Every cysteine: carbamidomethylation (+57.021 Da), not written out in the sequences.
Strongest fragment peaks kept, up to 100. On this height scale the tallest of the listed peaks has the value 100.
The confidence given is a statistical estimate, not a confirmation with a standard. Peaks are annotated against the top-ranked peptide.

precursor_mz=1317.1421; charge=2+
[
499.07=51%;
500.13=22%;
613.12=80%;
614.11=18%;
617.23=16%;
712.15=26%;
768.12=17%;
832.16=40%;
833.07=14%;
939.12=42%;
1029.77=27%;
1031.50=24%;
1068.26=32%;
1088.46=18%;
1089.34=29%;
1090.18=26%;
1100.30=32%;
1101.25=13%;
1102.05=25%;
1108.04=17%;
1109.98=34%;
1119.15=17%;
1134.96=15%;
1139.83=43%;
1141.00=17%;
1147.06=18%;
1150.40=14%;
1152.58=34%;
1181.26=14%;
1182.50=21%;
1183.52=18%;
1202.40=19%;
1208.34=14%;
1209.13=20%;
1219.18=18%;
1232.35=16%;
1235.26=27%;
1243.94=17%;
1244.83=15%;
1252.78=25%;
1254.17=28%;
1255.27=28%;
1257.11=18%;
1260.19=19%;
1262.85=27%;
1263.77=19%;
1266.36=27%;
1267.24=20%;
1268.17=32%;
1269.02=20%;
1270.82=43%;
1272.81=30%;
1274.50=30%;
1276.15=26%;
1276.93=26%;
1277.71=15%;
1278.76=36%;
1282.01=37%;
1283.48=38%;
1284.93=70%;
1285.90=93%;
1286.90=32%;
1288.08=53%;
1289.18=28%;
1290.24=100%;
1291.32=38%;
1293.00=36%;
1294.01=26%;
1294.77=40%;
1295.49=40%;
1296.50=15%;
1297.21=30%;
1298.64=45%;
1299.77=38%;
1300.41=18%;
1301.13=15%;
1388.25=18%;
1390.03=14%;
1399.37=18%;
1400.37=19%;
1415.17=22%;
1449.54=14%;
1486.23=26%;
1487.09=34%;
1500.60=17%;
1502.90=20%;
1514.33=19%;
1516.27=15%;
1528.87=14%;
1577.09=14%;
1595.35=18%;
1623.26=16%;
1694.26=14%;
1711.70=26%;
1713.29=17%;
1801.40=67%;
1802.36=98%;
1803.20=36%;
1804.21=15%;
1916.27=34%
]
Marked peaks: 499.07: y4, 613.12: y5, 712.15: y6, 939.12: y8, 1068.26: y9, 1181.26: y10, 1399.37: y12, 1801.40: y16, 832.16: b8, 500.13: y4 isotope, 614.11: y5 isotope, 833.07: b8 isotope, 1400.37: y12 isotope
Candidate peptides:
* LGSALM[+15.9949]QDPSMSSMLENLVNPVQR: 90%
PTMs: oxidation on M6
Error: +1.4 ppm
Matched intensity: 16%
Bond coverage: 8 of 23

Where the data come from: The digestion used trypsin. Ion dissociation was performed by CID. MS2 resolution: low (0.5 m/z tolerance).